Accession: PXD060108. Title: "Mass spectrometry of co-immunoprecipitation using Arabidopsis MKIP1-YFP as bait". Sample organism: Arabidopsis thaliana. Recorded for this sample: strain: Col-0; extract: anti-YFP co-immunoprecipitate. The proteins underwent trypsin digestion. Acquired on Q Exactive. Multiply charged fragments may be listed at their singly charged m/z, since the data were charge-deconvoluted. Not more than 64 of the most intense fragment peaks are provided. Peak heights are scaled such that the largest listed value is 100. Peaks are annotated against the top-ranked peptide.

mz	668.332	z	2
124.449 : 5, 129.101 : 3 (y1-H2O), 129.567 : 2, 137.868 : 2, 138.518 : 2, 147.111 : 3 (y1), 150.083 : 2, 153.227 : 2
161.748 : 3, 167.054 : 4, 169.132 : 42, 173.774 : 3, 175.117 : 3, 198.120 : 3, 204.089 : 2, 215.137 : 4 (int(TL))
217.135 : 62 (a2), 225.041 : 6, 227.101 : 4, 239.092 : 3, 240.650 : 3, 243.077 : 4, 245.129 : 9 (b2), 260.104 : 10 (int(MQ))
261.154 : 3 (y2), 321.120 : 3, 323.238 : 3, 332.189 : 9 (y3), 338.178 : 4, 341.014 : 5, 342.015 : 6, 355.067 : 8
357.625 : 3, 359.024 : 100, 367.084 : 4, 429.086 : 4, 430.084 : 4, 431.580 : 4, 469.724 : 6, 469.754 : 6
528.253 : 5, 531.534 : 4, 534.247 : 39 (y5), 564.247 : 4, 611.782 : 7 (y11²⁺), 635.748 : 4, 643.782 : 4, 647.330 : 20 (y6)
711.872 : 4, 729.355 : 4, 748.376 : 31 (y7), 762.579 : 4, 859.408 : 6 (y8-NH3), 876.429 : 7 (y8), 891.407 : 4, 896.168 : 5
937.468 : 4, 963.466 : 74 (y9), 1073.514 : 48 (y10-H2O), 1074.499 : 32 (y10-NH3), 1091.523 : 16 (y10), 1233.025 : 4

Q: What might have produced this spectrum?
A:
- IMQSQTLSDANK, probability 99%